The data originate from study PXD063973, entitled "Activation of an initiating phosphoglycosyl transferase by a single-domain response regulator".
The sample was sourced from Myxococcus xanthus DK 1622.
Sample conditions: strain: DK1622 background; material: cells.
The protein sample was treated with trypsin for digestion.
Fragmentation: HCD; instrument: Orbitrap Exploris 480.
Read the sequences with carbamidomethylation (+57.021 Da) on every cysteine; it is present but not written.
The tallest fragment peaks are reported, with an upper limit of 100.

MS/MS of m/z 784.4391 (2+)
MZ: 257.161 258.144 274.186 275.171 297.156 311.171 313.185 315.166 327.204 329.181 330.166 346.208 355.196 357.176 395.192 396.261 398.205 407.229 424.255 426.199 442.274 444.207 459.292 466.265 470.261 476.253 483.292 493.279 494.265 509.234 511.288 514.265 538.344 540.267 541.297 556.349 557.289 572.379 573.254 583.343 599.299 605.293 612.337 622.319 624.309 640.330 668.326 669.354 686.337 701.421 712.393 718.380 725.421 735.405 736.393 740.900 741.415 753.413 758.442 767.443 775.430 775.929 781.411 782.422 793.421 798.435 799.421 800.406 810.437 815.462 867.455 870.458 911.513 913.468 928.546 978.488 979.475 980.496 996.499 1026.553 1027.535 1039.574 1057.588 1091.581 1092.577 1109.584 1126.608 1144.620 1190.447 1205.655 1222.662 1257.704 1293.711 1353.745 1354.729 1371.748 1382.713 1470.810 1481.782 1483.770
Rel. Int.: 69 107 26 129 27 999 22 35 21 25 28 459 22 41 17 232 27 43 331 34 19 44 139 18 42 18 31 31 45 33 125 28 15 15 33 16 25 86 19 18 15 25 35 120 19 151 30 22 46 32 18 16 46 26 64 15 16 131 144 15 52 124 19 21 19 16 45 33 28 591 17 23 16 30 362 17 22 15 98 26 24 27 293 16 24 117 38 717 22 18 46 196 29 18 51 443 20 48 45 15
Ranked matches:
  PVNLSELGGELIAQK (0.99)
Molecular formula: C69H118N18O23
Precursor error: +1.2 ppm
Share of listed intensity explained: 87%
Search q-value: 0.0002
Measured neutral mass: 1566.864 Da
Peptide ends: one end was not made by the enzyme
Assigned peaks: 257.161 = y2-H2O+; 258.144 = y2-NH3+; 275.171 = y2+; 297.156 = internal NLS-H2O; 311.171 = b3+; 313.185 = internal IAQ; 315.166 = internal NLS; 327.204 = internal VNL; 329.181 = y3-NH3+; 330.166 = internal LSE; 346.208 = y3+; 357.176 = internal ELGG; 396.261 = a4+; 407.229 = b4-NH3+; 424.255 = b4+; 444.207 = internal NLSE; 459.292 = y4+; 483.292 = a5+; 493.279 = b5-H2O+; 494.265 = b5-NH3+; 511.288 = b5+; 572.379 = y5+; 612.337 = a6+; 622.319 = b6-H2O+; 640.330 = b6+; 701.421 = y6+; 725.421 = a7+; 735.405 = b7-H2O+; 736.393 = b7-NH3+; 741.415 = y7-NH3+; 753.413 = b7+; 758.442 = y7+; 775.430 = p-H2O++; 775.929 = p-NH3++; 798.435 = y8-NH3+; 810.437 = b8+; 815.462 = y8+; 867.455 = b9+; 911.513 = y9-NH3+; 928.546 = y9+; 978.488 = b10-H2O+; 979.475 = b10-NH3+; 996.499 = b10+; 1039.574 = y10-H2O+; 1057.588 = y10+; 1091.581 = b11-H2O+; 1109.584 = b11+; 1126.608 = y11-H2O+; 1144.620 = y11+; 1222.662 = b12+; 1257.704 = y12+; 1293.711 = b13+; 1353.745 = y13-H2O+; 1354.729 = y13-NH3+; 1371.748 = y13+; 1470.810 = y14+